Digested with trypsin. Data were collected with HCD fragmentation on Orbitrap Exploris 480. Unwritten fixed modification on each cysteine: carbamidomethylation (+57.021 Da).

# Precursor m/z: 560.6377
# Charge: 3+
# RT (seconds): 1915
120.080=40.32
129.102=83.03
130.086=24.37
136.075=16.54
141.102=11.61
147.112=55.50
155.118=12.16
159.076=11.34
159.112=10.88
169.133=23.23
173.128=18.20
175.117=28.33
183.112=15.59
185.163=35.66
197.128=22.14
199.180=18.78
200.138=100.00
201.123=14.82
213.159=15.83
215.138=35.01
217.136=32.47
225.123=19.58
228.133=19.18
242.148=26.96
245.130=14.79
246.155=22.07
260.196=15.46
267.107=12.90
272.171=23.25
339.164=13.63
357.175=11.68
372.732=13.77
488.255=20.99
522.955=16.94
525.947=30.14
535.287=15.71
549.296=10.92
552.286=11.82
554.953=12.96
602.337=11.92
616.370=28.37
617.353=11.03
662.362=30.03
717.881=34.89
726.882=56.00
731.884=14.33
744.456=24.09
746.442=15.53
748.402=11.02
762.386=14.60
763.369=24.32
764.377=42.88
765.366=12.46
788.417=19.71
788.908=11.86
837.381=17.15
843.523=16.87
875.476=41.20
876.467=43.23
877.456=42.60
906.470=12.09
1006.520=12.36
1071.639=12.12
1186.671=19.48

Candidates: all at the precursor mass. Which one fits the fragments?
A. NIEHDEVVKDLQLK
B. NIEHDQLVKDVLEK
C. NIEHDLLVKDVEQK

A.

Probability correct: 0.99
What each peak is:
y1: 147.112
y2: 260.196
y5: 616.370
y6: 744.456
y6²⁺: 372.732
y7: 843.523
y9: 1071.639
y10: 1186.671
y11²⁺: 662.362
y12²⁺: 726.882
b2: 228.133
b3: 357.175
b7: 837.381
y1-H2O: 129.102
y1-NH3: 130.086
y12-H2O²⁺: 717.881
b3-H2O: 339.164
a2: 200.138
parent-NH3³⁺: 554.953